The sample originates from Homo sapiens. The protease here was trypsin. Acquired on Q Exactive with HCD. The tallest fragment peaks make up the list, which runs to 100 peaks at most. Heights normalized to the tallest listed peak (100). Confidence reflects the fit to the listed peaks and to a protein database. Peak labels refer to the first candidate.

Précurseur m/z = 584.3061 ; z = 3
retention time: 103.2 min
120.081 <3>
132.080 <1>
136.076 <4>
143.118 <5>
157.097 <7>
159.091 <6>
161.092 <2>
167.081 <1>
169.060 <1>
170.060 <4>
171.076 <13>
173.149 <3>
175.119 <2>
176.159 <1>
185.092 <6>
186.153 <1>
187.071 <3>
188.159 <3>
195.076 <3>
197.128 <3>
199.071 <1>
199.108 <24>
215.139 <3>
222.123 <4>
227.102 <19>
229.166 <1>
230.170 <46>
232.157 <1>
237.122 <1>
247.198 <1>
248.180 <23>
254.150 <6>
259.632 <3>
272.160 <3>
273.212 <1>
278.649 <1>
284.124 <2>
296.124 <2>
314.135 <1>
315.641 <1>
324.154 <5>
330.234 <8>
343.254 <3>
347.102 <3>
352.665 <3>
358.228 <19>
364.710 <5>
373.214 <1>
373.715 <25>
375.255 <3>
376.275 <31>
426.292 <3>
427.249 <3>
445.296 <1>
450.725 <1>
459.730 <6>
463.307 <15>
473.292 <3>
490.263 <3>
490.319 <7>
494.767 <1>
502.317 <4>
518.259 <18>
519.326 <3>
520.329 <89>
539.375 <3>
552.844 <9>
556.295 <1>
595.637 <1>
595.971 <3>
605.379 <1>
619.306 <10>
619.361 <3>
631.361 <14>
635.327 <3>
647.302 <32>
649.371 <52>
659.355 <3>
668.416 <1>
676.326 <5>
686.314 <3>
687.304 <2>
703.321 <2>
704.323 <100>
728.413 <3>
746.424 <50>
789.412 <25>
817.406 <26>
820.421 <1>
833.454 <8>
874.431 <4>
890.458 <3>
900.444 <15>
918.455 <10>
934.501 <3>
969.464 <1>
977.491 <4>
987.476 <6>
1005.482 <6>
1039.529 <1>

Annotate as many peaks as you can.
376.275 = y1, 463.307 = y2, 232.157 = y2(2+), 520.329 = y3, 649.371 = y4, 746.424 = y5, 373.715 = y5(2+), 833.454 = y6, 934.501 = y7, 358.228 = b1, 518.259 = b2, 647.302 = b3, 704.323 = b4, 817.406 = b5, 918.455 = b6, 1005.482 = b7, 445.296 = y2-H2O, 502.317 = y3-H2O, 631.361 = y4-H2O, 728.413 = y5-H2O, 364.710 = y5-H2O(2+), 686.314 = b4-H2O, 900.444 = b6-H2O, 987.476 = b7-H2O, 330.234 = a1, 490.263 = a2, 619.306 = a3, 676.326 = a4, 789.412 = a5, 890.458 = a6, 977.491 = a7, 157.097 = int SP-CO, 167.081 = int SP-H2O, 169.060 = int EG-H2O, 185.092 = int SP, 187.071 = int EG, 197.128 = int IT-H2O, 199.108 = int PE-CO, 215.139 = int IT, 227.102 = int PE, 254.150 = int GIT-H2O, 272.160 = int GIT, 284.124 = int PEG, 296.124 = int SPE-H2O, 314.135 = int SPE, 347.102 = int C(+57.02)EG, 230.170 = cleaved tag

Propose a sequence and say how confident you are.
(+229.16)-QC(+57.02)EGITSPEGSK(+229.16)
Reliability: secure

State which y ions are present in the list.
y1, y2, y3, y4, y5, y6 and y7.

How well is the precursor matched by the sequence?
A theoretical m/z of 584.3064 puts the error at -0.5 ppm.

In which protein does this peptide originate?
Protein phosphatase methylesterase 1 (PPME1, Q9Y570), residues 237 to 248.

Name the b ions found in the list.
b1, b2, b3, b4, b5, b6 and b7.